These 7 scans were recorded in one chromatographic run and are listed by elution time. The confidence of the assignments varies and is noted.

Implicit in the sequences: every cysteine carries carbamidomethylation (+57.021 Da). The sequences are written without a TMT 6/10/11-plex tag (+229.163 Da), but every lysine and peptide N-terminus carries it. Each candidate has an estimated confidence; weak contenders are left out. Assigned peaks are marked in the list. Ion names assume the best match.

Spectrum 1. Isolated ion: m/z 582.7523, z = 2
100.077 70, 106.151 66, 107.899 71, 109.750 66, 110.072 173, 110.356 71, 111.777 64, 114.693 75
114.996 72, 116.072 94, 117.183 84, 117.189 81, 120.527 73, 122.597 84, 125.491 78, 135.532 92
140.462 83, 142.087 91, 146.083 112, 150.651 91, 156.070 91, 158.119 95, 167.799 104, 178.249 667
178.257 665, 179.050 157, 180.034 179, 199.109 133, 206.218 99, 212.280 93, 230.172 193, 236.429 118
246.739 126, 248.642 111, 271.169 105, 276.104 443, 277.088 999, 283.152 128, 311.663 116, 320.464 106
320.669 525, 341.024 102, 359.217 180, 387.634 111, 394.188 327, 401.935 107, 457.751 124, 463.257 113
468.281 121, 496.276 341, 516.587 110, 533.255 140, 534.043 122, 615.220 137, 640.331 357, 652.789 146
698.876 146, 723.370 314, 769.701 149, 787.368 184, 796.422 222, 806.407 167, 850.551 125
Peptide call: unidentified
Measured neutral mass: 1163.490 Da

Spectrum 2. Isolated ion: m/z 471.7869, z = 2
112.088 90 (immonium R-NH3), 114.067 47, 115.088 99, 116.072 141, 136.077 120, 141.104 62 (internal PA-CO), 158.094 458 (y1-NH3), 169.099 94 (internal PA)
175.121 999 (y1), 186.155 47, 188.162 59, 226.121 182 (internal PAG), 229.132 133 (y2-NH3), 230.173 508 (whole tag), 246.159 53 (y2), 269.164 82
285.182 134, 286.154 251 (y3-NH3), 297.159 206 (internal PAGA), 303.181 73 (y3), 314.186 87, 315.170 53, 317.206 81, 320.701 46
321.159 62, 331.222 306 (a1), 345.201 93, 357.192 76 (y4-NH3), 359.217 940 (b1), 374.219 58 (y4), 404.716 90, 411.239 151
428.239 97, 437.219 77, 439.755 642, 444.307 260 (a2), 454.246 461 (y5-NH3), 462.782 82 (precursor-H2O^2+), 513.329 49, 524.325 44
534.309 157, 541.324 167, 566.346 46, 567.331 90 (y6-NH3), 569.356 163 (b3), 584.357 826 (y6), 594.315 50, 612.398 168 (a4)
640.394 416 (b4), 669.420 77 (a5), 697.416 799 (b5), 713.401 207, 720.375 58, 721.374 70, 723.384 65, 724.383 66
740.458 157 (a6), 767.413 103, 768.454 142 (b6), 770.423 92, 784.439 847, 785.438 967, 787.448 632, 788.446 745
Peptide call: ELPAGAR
ID confidence: 60%
Measured neutral mass: 941.559 Da

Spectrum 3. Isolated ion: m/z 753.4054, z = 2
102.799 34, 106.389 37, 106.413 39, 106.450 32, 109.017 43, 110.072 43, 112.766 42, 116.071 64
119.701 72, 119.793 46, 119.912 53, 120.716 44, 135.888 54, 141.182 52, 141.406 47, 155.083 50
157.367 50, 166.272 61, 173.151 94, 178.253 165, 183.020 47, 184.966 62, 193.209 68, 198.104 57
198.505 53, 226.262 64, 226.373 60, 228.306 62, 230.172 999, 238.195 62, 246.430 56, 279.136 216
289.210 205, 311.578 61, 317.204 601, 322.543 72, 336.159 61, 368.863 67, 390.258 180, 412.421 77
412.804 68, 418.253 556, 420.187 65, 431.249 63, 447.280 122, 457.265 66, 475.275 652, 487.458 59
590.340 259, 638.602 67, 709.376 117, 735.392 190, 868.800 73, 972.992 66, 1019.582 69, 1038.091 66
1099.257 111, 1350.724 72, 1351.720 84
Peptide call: unknown
Measured neutral mass: 1504.796 Da

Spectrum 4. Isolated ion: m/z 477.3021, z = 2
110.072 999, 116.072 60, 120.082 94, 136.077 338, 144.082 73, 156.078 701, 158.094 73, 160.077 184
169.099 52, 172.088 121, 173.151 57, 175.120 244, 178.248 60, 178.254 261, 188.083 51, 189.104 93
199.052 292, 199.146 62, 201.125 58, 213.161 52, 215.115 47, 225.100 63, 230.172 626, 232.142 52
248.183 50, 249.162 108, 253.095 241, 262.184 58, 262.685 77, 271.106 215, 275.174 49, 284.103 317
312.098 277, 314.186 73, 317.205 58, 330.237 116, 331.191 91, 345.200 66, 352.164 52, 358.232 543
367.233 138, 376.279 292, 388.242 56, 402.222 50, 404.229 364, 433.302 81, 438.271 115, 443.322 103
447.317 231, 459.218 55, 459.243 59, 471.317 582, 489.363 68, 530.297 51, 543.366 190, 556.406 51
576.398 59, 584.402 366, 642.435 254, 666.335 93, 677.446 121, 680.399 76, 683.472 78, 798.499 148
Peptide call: no peptide assigned
Measured neutral mass: 952.590 Da

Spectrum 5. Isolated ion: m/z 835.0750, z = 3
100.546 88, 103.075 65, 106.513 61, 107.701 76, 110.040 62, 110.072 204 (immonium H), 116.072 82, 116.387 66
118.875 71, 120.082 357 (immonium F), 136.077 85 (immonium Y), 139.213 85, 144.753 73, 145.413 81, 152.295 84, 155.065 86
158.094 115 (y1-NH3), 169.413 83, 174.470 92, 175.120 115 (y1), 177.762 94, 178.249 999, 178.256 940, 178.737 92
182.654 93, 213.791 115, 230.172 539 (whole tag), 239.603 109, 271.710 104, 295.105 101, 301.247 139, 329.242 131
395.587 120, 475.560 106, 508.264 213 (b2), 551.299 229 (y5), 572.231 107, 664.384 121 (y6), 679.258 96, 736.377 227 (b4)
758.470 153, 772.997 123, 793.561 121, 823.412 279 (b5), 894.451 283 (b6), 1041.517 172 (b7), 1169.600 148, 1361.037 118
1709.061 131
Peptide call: YDLDSAFTQGNNM(+15.99)HLGGYVR
ID confidence: 90%
Formula: C106[13C]4H164N29[15N]O35S
Bond coverage: 8 of 19
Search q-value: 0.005
Measured neutral mass: 2502.203 Da

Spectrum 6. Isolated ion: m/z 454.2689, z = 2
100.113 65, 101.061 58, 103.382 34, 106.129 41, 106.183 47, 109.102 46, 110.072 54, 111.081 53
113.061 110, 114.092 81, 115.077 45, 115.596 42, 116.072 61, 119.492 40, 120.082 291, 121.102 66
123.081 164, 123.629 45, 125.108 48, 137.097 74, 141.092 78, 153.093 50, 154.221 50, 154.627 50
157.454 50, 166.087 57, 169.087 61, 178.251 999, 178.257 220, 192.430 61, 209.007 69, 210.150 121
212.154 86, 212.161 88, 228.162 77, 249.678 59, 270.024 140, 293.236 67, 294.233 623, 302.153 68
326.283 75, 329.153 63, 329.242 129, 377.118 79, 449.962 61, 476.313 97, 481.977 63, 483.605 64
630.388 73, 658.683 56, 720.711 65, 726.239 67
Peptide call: unknown
Measured neutral mass: 906.523 Da

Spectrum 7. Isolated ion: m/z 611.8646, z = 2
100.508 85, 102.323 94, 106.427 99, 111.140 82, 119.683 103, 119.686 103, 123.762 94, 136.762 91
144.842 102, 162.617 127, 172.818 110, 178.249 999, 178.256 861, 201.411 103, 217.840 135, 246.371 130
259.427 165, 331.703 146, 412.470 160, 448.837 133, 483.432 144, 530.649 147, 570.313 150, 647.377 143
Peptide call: no peptide assigned
Measured neutral mass: 1221.715 Da

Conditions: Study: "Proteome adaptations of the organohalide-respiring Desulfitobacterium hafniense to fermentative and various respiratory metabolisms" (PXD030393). Species of origin: Desulfitobacterium hafniense DCB-2. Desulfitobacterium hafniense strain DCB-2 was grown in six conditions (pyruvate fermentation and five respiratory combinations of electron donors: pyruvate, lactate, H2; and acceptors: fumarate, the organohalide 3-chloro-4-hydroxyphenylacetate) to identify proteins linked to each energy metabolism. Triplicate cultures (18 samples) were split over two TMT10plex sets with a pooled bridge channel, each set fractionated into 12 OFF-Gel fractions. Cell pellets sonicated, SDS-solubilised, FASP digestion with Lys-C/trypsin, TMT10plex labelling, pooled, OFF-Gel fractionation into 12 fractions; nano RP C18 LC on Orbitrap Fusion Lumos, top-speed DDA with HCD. Experimental condition: strain: DCB-2; material: cells; extract: OFF-Gel peptide fraction; fraction: 04. Protease used: trypsin. Spectra were recorded on Orbitrap Fusion Lumos using HCD fragmentation.